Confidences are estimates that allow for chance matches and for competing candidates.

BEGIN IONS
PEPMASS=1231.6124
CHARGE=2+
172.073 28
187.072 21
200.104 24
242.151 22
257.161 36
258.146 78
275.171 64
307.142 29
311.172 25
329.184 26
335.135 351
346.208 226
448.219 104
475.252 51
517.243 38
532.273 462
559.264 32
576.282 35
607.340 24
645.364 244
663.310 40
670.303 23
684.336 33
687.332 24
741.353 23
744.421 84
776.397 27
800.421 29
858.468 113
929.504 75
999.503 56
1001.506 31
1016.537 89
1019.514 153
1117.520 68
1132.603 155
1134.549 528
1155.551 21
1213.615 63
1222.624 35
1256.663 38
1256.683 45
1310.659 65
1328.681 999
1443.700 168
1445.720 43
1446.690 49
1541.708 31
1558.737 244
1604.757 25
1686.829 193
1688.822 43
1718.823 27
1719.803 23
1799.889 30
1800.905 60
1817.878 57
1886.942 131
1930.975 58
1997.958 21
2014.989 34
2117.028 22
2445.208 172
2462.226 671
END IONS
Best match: no reliable match
Observed mass: 2461.210 Da

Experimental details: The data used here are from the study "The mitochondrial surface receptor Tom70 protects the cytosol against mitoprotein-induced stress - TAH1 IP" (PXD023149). Species sampled: Saccharomyces cerevisiae. Proteolysis was carried out with trypsin. Acquisition instrument: Q Exactive HF. Multiply charged fragments may be listed at their singly charged m/z, since the data were charge-deconvoluted.